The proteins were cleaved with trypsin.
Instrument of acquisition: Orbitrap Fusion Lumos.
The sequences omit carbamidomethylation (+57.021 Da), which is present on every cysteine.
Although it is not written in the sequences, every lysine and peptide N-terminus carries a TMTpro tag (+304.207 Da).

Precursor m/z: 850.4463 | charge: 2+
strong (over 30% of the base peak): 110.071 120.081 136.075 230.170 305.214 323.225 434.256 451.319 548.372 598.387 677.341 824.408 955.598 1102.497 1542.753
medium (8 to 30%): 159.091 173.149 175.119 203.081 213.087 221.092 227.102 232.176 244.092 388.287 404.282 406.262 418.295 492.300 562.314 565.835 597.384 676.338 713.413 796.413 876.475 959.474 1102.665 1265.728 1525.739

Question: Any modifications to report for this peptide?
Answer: No modification to report.

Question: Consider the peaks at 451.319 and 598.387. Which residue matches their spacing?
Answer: The spacing of 147.068 matches phenylalanine (F), whose residue mass is 147.068.

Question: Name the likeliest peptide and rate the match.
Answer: EQDFYDFK (confidence 99%)

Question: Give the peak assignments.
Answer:
451.319	y1
598.387	y2
713.413	y3
876.475	y4
434.256	b1
562.314	b2
677.341	b3
824.408	b4
1102.497	b6
406.262	a1
796.413	a4
244.092	int QD
120.081	immonium F
136.075	immonium Y
305.214	tag ion

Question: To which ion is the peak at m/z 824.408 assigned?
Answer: The annotation at m/z 824.408 is b4, which stands for the first 4 residues (EQDF), charge 1+.

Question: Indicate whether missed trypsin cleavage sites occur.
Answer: Count: 0.